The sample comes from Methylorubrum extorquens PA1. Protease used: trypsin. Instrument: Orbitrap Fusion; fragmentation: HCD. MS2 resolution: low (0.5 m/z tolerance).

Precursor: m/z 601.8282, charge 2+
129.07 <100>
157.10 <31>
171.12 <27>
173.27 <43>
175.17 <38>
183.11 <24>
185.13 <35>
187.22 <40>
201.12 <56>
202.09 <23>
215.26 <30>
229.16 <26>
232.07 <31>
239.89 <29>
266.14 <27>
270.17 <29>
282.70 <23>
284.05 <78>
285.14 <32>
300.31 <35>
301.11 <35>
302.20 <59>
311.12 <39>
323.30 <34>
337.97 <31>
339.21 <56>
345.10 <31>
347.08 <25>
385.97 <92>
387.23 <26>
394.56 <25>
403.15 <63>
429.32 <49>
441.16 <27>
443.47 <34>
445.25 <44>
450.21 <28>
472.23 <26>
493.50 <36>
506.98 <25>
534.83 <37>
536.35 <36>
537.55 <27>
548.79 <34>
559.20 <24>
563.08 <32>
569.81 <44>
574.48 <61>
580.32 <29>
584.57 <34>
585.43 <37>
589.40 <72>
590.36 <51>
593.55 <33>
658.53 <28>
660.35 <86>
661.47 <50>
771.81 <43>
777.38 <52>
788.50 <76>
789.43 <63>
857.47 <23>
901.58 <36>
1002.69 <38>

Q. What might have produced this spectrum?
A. VTTIQASVGNGR (99%)

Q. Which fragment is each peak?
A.
* 157.10 = y1-H2O
* 175.17 = y1
* 183.11 = b2-H2O
* 201.12 = b2
* 232.07 = y2
* 302.20 = b3
* 387.23 = a4
* 403.15 = y4
* 589.40 = y6
* 660.35 = y7
* 788.50 = y8
* 857.47 = b9
* 901.58 = y9
* 1002.69 = y10